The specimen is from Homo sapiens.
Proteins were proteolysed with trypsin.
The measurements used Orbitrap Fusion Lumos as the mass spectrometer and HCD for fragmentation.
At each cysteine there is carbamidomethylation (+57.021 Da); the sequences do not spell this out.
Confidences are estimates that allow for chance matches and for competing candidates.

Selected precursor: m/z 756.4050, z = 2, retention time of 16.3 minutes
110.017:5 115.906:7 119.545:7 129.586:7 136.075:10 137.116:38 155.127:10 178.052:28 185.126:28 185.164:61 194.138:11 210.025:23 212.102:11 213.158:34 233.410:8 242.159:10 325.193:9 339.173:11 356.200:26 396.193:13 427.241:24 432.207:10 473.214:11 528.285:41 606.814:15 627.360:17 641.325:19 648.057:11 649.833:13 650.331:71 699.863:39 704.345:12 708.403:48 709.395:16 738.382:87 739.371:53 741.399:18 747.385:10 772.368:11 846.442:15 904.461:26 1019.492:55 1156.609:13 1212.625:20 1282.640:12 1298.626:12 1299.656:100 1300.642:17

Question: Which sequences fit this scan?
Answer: IVSGK(+8.01)DYNVTANSK(+8.01) [high, 99%]

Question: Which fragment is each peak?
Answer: imm Y 136.075; y1-H2O 137.116; y1 155.127; a2 185.164; GK(+8.01) internal 194.138; b2 213.158; y2 242.159; y3-NH3 339.173; y3 356.200; y4 427.241; y5 528.285; y11(2+) 606.814; y6 627.360; y12-H2O(2+) 641.325; y12(2+) 650.331; y13(2+) 699.863; y7 741.399; y8 904.461; y9 1019.492; b11 1156.609; y11 1212.625; y12-NH3 1282.640; y12 1299.656

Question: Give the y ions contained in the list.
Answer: y1, y2, y3, y4, y5, y6, y7, y8, y9, y11, y12 and y13.